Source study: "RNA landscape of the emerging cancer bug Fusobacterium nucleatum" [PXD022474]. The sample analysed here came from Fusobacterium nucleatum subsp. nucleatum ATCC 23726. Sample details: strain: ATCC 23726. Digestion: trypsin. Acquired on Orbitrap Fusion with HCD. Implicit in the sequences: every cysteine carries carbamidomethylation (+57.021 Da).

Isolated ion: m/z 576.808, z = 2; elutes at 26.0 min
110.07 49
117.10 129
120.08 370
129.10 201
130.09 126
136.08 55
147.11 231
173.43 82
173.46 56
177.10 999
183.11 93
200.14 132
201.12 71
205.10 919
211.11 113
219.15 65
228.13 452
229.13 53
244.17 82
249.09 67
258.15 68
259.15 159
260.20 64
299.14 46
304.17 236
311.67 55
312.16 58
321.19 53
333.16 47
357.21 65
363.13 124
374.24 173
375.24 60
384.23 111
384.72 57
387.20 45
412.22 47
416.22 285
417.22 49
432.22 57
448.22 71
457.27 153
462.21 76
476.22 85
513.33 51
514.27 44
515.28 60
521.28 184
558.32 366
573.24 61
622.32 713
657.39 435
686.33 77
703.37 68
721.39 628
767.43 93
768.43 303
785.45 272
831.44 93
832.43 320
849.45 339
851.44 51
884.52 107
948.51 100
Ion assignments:
147.11 → y1
260.20 → y2
374.24 → y3
521.28 → y4
622.32 → y5
311.67 → y5^2
721.39 → y6
849.45 → y7
948.51 → y8
205.10 → b2
304.17 → b3
432.22 → b4
129.10 → y1-H2O
130.09 → y1-NH3
357.21 → y3-NH3
558.32 → y5-CH4SO
657.39 → y6-CH4SO
785.45 → y7-CH4SO
831.44 → y7-H2O
832.43 → y7-NH3
416.22 → y7-H2O^2
884.52 → y8-CH4SO
514.27 → b5-NH3
177.10 → a2
183.11 → int. VT-H2O
200.14 → int. VQ-CO
201.12 → int. VT
228.13 → int. VQ
249.09 → int. TM[+15.9949]
363.13 → int. TM[+15.9949]N
120.08 → F immonium
Match: GFVQVTM[+15.9949]NIK 99%
Elemental formula: C51H85N13O15S
Intensity explained: 76%
Bond coverage: 8 of 9
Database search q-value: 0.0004
Neutral mass: 1151.601 Da
Order not shown by the fragments: G1-F2